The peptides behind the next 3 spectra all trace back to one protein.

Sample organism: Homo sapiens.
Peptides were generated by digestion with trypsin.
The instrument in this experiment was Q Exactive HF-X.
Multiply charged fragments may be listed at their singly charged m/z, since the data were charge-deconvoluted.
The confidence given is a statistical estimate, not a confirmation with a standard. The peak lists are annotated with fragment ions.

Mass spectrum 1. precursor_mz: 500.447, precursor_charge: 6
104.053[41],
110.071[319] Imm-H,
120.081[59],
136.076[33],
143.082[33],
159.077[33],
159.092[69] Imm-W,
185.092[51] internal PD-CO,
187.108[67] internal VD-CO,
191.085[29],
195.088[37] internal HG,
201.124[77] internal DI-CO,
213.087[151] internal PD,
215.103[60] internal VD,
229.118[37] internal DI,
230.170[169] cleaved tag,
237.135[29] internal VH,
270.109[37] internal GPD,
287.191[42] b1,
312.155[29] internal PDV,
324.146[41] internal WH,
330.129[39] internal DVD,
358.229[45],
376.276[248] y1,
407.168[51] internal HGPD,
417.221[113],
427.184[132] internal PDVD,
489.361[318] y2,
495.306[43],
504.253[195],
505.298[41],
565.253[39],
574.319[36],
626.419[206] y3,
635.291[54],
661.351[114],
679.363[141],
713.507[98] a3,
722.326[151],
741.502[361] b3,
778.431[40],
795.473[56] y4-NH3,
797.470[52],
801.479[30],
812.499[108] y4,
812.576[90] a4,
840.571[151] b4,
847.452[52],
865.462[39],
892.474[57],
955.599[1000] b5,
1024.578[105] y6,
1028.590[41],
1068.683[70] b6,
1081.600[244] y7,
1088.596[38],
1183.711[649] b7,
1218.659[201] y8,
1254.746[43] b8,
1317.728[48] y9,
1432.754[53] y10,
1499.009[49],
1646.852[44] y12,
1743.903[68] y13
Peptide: [TMT6plex]-GPK[TMT6plex]VDIDAPDVDVHGPDWHLK[TMT6plex], 99%

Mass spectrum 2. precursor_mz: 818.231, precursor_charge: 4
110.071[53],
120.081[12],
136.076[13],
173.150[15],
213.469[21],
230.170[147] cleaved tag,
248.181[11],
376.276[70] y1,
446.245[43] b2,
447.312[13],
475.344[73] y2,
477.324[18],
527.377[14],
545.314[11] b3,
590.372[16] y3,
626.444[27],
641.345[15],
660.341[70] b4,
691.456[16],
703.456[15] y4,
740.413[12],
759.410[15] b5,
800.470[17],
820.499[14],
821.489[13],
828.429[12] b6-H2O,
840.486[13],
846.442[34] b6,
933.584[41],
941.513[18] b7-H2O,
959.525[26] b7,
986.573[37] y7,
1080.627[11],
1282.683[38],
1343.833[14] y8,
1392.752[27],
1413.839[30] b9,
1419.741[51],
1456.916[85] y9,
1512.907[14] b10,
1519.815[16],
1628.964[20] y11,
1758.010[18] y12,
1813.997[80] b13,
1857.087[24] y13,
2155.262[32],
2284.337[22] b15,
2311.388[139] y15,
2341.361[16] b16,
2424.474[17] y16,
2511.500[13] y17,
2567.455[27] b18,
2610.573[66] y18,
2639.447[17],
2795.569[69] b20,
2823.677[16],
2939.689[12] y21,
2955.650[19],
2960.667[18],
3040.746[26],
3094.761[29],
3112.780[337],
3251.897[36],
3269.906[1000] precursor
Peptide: [TMT6plex]-TDVDVSLPK[TMT6plex]VEGDLK[TMT6plex]GPEIDVK[TMT6plex], 99%

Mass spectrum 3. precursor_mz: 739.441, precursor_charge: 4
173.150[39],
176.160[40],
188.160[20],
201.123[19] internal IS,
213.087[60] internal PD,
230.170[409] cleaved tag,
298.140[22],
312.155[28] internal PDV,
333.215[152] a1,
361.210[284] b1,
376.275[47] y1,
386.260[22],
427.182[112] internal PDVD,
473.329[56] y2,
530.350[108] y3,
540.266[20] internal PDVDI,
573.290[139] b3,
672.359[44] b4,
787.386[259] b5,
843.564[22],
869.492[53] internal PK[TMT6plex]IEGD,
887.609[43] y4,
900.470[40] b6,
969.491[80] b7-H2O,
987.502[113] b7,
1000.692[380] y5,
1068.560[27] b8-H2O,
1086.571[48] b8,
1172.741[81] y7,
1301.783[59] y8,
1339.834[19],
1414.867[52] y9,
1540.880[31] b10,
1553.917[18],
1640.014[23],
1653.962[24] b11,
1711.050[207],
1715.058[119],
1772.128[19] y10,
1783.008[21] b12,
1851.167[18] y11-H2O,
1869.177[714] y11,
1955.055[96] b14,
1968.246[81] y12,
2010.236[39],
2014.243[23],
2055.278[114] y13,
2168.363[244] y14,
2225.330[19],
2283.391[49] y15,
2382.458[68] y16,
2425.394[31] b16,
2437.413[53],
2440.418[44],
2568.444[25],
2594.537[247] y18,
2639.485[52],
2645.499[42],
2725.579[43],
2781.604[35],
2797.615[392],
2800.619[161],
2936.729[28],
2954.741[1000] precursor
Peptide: [TMT6plex]-MPDVDISVPK[TMT6plex]IEGDLK[TMT6plex]GPK[TMT6plex], 99%

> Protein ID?
Neuroblast differentiation-associated protein AHNAK (AHNAK, Q09666).